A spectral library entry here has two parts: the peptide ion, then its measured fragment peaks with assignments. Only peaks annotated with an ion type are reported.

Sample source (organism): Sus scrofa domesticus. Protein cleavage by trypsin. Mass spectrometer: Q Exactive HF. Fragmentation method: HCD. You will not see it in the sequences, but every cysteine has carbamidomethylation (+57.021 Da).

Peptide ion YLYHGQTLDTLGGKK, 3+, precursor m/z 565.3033
```
129.10 : 620 = y_1-18
130.09 : 72 = y_1-17
136.08 : 999 = Imm-Y
147.11 : 122 = y_1
186.09 : 40 = internal-GQ
186.12 : 175 = internal-GK
187.14 : 170 = internal-TL-28
195.09 : 60 = internal-HG
215.14 : 64 = internal-TL
217.08 : 54 = internal-DT
243.15 : 139 = internal-GGK
249.16 : 559 = a_2
273.13 : 82 = internal-YH-28
275.21 : 79 = y_2
277.15 : 123 = b_2
301.13 : 328 = internal-YH
312.16 : 56 = internal-TLD-18
330.17 : 45 = internal-TLD
332.23 : 98 = y_3
356.23 : 52 = internal-LGGK
358.15 : 53 = internal-YHG
371.24 : 26 = y_4-18
387.19 : 27 = internal-DTLG
389.25 : 595 = y_4
414.21 : 57 = internal-LYH
423.20 : 37 = b_7-18^2
424.20 : 45 = internal-HGQT
432.21 : 40 = b_7^2
486.21 : 50 = internal-YHGQ
502.34 : 263 = y_5
549.28 : 56 = a_4
577.27 : 60 = b_4
603.38 : 354 = y_6
618.84 : 45 = y_12-18^2
619.34 : 53 = y_12-18^2 iso1
627.85 : 203 = y_12^2
634.30 : 65 = b_5
653.33 : 36 = b_11^2
709.38 : 123 = y_13^2
718.41 : 627 = y_7
762.36 : 163 = b_6
765.92 : 56 = y_14^2
766.42 : 84 = y_14^2 iso1
831.49 : 139 = y_8
845.39 : 199 = b_7-18
863.41 : 250 = b_7
932.54 : 70 = y_9
1091.52 : 86 = b_9
1099.62 : 28 = y_11-18
1117.63 : 179 = y_11
1174.57 : 38 = b_10-18
```
Assignment confidence: 99%

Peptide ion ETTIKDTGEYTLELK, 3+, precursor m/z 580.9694
```
129.10 : 539 = y_1-18
130.09 : 192 = y_1-17
136.08 : 999 = Imm-Y
147.11 : 332 = y_1
203.10 : 122 = a_2
213.09 : 109 = b_2-18
231.10 : 82 = b_2
242.19 : 102 = y_2-18
260.20 : 468 = y_2
344.18 : 187 = internal-TLE
357.21 : 77 = internal-IKD
371.23 : 284 = y_3-18
389.24 : 215 = y_3
402.20 : 105 = internal-KDTG
403.15 : 88 = internal-DTGE
502.32 : 392 = y_4
507.25 : 117 = internal-EYTL
603.37 : 596 = y_5
648.84 : 136 = y_11^2
649.34 : 140 = y_11^2 iso1
670.34 : 120 = b_6-18
766.43 : 506 = y_6
895.47 : 66 = y_7
952.50 : 105 = y_8
957.46 : 103 = b_9-18
1053.54 : 69 = y_9
1168.58 : 101 = y_10
1296.67 : 73 = y_11
```
Assignment confidence: 99%

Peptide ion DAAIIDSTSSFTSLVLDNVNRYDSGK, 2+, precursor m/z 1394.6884
```
204.13 : 34 = y_2
258.11 : 999 = b_3
291.17 : 316 = y_3
342.20 : 54 = internal-IID
343.20 : 151 = a_4
371.19 : 724 = b_4
406.19 : 79 = y_4
484.28 : 160 = b_5
569.26 : 63 = y_5
599.30 : 90 = b_6
668.33 : 43 = b_7-18
686.34 : 75 = b_7
787.39 : 87 = b_8
822.38 : 33 = y_7-17
839.40 : 210 = y_7
856.40 : 62 = b_9-18
938.47 : 54 = y_8
943.44 : 48 = b_10-18
1035.49 : 72 = y_9-17
1052.51 : 710 = y_9
1086.54 : 35 = y_20-18^2
1090.51 : 87 = b_11-18
1095.54 : 262 = y_20^2
1150.51 : 47 = y_10-17
1153.06 : 51 = y_21^2
1153.56 : 129 = y_21^2 iso1
1167.54 : 284 = y_10
1201.09 : 43 = y_22-17^2
1209.59 : 122 = y_22^2
1263.61 : 73 = y_11-17
1266.13 : 37 = y_23^2
1280.62 : 453 = y_11
1301.65 : 36 = y_24^2
1302.16 : 69 = y_24^2 iso1
1337.18 : 55 = y_25^2
1337.68 : 146 = y_25^2 iso1
1361.68 : 42 = y_12-18
1379.69 : 349 = y_12
1385.68 : 103 = p-18^2
1490.75 : 45 = b_15-18
1492.78 : 141 = y_13
1579.81 : 222 = y_14
1663.83 : 58 = y_15-17
1680.86 : 270 = y_15
1827.94 : 138 = y_16
1914.97 : 191 = y_17
2002.01 : 212 = y_18
2103.05 : 118 = y_19
2190.08 : 123 = y_20
2288.06 : 63 = y_21-17
2305.11 : 189 = y_21
2401.16 : 36 = y_22-17
2498.19 : 83 = b_23
2499.20 : 162 = b_23 iso1
```
Assignment confidence: 99%

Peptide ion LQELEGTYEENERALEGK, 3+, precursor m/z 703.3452
```
147.11 : 108 = y_1
186.12 : 85 = y_2-18
204.13 : 712 = y_2
215.14 : 516 = internal-EL-28
225.12 : 670 = b_2-17
240.10 : 86 = internal-QE-18
242.15 : 999 = b_2
243.13 : 249 = internal-EL
258.11 : 141 = internal-QE
270.11 : 136 = internal-EGT-18
288.12 : 93 = internal-EGT
293.11 : 84 = internal-YE
315.17 : 269 = y_3-18
333.18 : 309 = y_3
353.18 : 74 = b_3-18
354.17 : 289 = b_3-17
371.19 : 586 = b_3
446.26 : 79 = y_4
587.79 : 127 = y_10^2
669.32 : 287 = y_11^2
673.41 : 160 = y_6
719.85 : 146 = y_12^2
739.35 : 99 = y_13-18^2
748.36 : 816 = y_13^2
802.44 : 94 = y_7
803.87 : 283 = y_14-18^2
812.88 : 456 = y_14^2
813.38 : 554 = y_14^2 iso1
869.42 : 314 = y_15^2
869.92 : 431 = y_15^2 iso1
916.49 : 283 = y_8
924.94 : 208 = y_16-18^2
925.44 : 308 = y_16-17^2
933.94 : 506 = y_16^2
989.45 : 201 = y_17-17^2
1027.52 : 82 = y_9-18
1028.50 : 104 = y_9-17
1045.53 : 361 = y_9
1156.55 : 107 = y_10-18
1174.57 : 504 = y_10
1337.63 : 413 = y_11
1624.75 : 118 = y_14
```
Assignment confidence: 99%

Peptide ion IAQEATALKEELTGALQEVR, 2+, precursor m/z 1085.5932
```
157.13 : 36 = a_2
175.12 : 229 = y_1
185.13 : 84 = b_2
200.10 : 103 = internal-AQ
230.11 : 37 = internal-TGA
240.10 : 55 = internal-QE-18
258.11 : 163 = internal-QE
274.19 : 242 = y_2
311.14 : 40 = internal-AQE-18
313.19 : 203 = b_3
329.15 : 223 = internal-AQE
357.21 : 40 = internal-ATAL
400.18 : 137 = internal-AQEA
403.23 : 76 = y_3
414.23 : 41 = a_4
425.20 : 41 = b_4-17
442.23 : 141 = b_4
485.27 : 46 = a_5
513.27 : 118 = b_5
531.29 : 125 = y_4
596.30 : 181 = b_6-18
614.31 : 133 = b_6
644.37 : 132 = y_5
667.34 : 240 = b_7-18
685.35 : 227 = b_7
686.88 : 46 = y_12^2
687.38 : 57 = y_12^2 iso1
715.41 : 124 = y_6
772.43 : 365 = y_7
780.43 : 44 = b_8-18
798.44 : 116 = b_8
829.46 : 68 = y_15^2
829.96 : 78 = y_15^2 iso1
856.47 : 56 = y_16-17^2
864.98 : 102 = y_16^2
873.48 : 390 = y_8
985.02 : 104 = y_18-17^2
986.56 : 323 = y_9
993.53 : 104 = y_18^2
1029.05 : 75 = y_19^2
1029.55 : 130 = y_19^2 iso1
1037.56 : 56 = b_10-18
1055.57 : 112 = b_10
1076.59 : 208 = p-18^2
1097.59 : 46 = y_10-18
1098.59 : 47 = y_10-17
1115.61 : 415 = y_10
1184.61 : 94 = b_11
1226.64 : 100 = y_11-18
1244.65 : 957 = y_11
1355.73 : 45 = y_12-17
1356.72 : 47 = y_12-17 iso1
1372.74 : 999 = y_12
1485.83 : 595 = y_13
1556.87 : 427 = y_14
1640.87 : 72 = y_15-17
1657.91 : 362 = y_15
1728.95 : 170 = y_16
```
Assignment confidence: 99%